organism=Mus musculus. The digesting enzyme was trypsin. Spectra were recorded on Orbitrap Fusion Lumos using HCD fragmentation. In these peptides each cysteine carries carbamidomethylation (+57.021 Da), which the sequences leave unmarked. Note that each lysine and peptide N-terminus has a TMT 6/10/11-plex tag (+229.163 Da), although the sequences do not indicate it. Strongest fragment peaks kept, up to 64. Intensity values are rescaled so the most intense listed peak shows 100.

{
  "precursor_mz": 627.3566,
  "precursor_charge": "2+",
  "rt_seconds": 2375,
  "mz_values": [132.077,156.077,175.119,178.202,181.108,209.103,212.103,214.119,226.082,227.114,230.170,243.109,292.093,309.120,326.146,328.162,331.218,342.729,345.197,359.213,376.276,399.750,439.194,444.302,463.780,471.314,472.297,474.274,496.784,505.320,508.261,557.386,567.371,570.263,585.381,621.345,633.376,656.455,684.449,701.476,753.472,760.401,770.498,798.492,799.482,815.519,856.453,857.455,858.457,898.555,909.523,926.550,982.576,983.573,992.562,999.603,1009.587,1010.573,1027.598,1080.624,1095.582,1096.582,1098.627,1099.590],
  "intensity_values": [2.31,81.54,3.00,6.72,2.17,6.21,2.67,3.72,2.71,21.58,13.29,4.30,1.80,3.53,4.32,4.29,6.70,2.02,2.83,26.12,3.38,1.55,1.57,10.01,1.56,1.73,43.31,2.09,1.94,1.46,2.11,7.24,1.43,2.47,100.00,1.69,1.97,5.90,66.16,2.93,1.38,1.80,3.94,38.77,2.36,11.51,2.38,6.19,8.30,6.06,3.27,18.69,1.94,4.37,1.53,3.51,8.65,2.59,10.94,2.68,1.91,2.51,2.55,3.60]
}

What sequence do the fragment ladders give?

Since the precursor at m/z 627.3566 has charge 2+, its neutral mass is 1252.699 Da.

With water plus a proton (19.018) as the starting point, the y ladder from the C-terminus reads:
y1 156.077: +137.059 = H
y2 227.114: +71.037 = A
y3 328.162: +101.048 = T
y5 570.263: +242.101 = a gap that could be N + Q
Delta (MH+ - last y): 683.44 = a gap, not read here

b ions read from the N-terminal end; the starting point is a proton (1.007):
b1 359.213: +358.206 = E with the terminal +229.16
b2 472.297: +113.084 = L/I
b3 585.381: +113.084 = L/I
b4 684.449: +99.068 = V
b5 798.492: +114.043 = N
b6 926.550: +128.058 = Q
b7 1027.598: +101.048 = T
b8 1098.627: +71.029 = A
Last b ion to whole peptide (MH+, less water): 137.07 = H

We match the spectrum to EILVNQTAH, calculated mass 1252.698 Da. The masses do not tell L from I, so that choice is not read from the ladders.

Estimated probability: 99%
Peak labels: b3 (585.381), y1 (156.077), b4 (684.449), b2 (472.297), b5 (798.492), b1 (359.213), y2 (227.114), b6 (926.550), cleaved tag (230.170), b7 (1027.598), a2 (444.302), b7-H2O (1009.587), a3 (557.386), a1 (331.218), y2-H2O (209.103), a6 (898.555), a4 (656.455), int. NQ (243.109), y3 (328.162), a5 (770.498), int. VN (214.119), a7 (999.603), b6-NH3 (909.523), b8-H2O (1080.624), b7-NH3 (1010.573), b8 (1098.627), y5 (570.263), y4-NH3 (439.194), b3-H2O (567.371)